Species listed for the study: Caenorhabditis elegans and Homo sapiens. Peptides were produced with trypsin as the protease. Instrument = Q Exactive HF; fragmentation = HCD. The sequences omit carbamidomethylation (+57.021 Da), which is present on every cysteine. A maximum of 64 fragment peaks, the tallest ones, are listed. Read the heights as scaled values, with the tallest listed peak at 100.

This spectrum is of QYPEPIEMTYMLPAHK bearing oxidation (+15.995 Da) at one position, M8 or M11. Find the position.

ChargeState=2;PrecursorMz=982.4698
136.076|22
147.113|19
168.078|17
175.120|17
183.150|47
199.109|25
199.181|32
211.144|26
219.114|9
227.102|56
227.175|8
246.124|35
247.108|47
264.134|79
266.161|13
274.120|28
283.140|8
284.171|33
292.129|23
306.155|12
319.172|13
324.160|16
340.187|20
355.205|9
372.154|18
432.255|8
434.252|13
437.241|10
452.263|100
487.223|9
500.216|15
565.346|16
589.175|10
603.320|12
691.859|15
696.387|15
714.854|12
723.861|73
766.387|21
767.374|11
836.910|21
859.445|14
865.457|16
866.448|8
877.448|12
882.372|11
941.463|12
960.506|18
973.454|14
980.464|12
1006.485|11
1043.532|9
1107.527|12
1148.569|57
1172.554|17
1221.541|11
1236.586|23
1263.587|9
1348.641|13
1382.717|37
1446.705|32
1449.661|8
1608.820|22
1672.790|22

Ion(s) y6 at 696.387, y7 at 859.445 and y8 at 960.506: match for M8, no match for M11. Site assignment: M8 (QYPEPIEM[+15.9949]TYMLPAHK).

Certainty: 0.99
Ion assignments: 147.113 y1, 284.171 y2, 355.205 y3, 452.263 y4, 565.346 y5, 696.387 y6, 859.445 y7, 960.506 y8, 1107.527 y9, 1236.586 y10, 1446.705 y12, 723.861 y12(2+), 1672.790 y14, 836.910 y14(2+), 292.129 b2, 266.161 y2-18, 434.252 y4-18, 1043.532 y9-64, 1382.717 y12-64, 691.859 y12-64(2+), 714.854 y12-18(2+), 1608.820 y14-64, 274.120 b2-18, 372.154 b3-17, 500.216 b4-18, 264.134 a2, 973.454 prec-18(2+), 183.150 int PI-28, 199.109 int PE-28, 211.144 int PI, 227.102 int PE, 306.155 int PAH, 340.187 int EPI, 437.241 int PEPI, 487.223 int YPEP, 136.076 imm(Y)